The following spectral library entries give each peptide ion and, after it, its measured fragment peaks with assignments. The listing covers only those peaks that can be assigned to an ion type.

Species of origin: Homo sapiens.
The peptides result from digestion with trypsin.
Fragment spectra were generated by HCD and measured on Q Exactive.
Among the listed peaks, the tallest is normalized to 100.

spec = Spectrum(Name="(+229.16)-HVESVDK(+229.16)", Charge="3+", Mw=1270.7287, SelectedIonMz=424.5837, ions={184.118: (7.52, "b1²⁺"), 230.170: (92.82, "tag ion"), 233.652: (2.87, "b2²⁺"), 298.174: (12.71, "b3²⁺"), 332.684: (11.76, "b4-H2O²⁺"), 339.234: (17.29, "a1"), 341.689: (3.60, "b4²⁺"), 367.229: (100.00, "b1"), 376.275: (69.43, "y1"), 438.300: (4.20, "a2"), 466.298: (26.15, "b2"), 491.303: (60.11, "y2"), 590.371: (9.72, "y3"), 595.336: (12.24, "b3"), 664.362: (9.45, "b4-H2O"), 677.405: (12.18, "y4"), 682.371: (9.18, "b4")})
Conf.: almost certain, 99%

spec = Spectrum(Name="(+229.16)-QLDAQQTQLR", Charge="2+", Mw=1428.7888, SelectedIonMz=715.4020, ions={158.093: (7.75, "y1-NH3"), 175.119: (45.20, "y1"), 200.103: (4.76, "internal-AQ"), 212.103: (13.45, "internal-QT-H2O"), 230.113: (6.90, "internal-QT"), 230.170: (75.92, "tag ion"), 271.176: (3.53, "y2-NH3"), 288.203: (4.33, "y2"), 330.234: (32.59, "a1"), 358.229: (72.36, "b1"), 443.316: (3.50, "a2"), 471.313: (17.09, "b2"), 517.311: (7.37, "y4"), 569.311: (4.25, "b3-NH3"), 586.340: (73.38, "b3"), 645.364: (4.82, "y5"), 657.378: (24.84, "b4"), 706.889: (18.95, "prec-NH3²⁺"), 757.441: (7.25, "a5"), 785.438: (32.37, "b5"), 844.464: (100.00, "y7"), 913.494: (14.96, "b6"), 959.491: (21.52, "y8"), 1014.537: (4.88, "b7"), 1072.577: (34.37, "y9")})
Conf.: almost certain, 99%

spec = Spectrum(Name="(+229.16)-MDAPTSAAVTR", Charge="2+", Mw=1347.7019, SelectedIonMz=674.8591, ions={158.092: (11.01, "y1-NH3"), 175.119: (53.52, "y1"), 201.123: (3.85, "internal-VT"), 230.170: (100.00, "tag ion"), 259.140: (18.25, "y2-NH3"), 276.166: (4.74, "y2"), 333.216: (17.19, "a1"), 361.210: (15.15, "b1"), 428.214: (8.43, "internal-PTSAA"), 446.272: (5.08, "y4"), 476.238: (93.98, "b2"), 527.284: (3.89, "internal-PTSAAV"), 547.274: (35.74, "b3"), 665.851: (4.71, "prec-H2O²⁺"), 727.365: (3.76, "b5-H2O"), 745.374: (9.17, "b5"), 802.444: (30.63, "y8"), 814.391: (21.14, "b6-H2O"), 832.408: (16.97, "b6"), 855.466: (4.60, "y9-H2O"), 873.478: (91.70, "y9"), 885.434: (9.38, "b7-H2O"), 903.444: (27.09, "b7"), 974.482: (40.11, "b8"), 988.499: (16.29, "y10"), 1073.553: (8.62, "b9")})
Conf.: almost certain, 99%